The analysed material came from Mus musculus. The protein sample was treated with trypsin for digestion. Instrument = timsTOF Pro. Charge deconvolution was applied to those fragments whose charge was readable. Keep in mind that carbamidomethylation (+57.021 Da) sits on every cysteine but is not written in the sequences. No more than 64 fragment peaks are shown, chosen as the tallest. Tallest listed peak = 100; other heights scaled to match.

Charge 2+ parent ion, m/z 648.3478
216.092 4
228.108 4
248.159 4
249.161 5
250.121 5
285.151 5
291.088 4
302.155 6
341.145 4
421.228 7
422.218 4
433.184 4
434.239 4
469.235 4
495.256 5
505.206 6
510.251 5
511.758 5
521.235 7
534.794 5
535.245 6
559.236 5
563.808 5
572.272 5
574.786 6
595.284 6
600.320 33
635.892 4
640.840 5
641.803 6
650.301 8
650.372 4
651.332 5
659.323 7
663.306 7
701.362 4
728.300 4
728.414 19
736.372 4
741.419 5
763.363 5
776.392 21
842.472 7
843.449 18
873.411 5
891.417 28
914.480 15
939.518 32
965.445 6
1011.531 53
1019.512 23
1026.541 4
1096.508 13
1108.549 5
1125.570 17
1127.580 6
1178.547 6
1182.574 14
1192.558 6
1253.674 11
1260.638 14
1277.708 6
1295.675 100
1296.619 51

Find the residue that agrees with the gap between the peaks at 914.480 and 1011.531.
With a residue mass of 97.053, proline (P) matches the gap of 97.051.

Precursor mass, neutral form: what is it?
1294.681 Da, the result of (m/z minus 1.00728) times 2.

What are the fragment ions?
600.320 → y5
728.414 → y6
843.449 → y7
422.218 → y7++
914.480 → y8
1011.531 → y9
1125.570 → y10
285.151 → b3
1108.549 → y10-NH3
776.392 → b8-NH3
1295.675 → parent

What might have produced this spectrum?
GINPADKPAWAR [0.99]

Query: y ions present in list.
y5, y6, y7, y8, y9 and y10.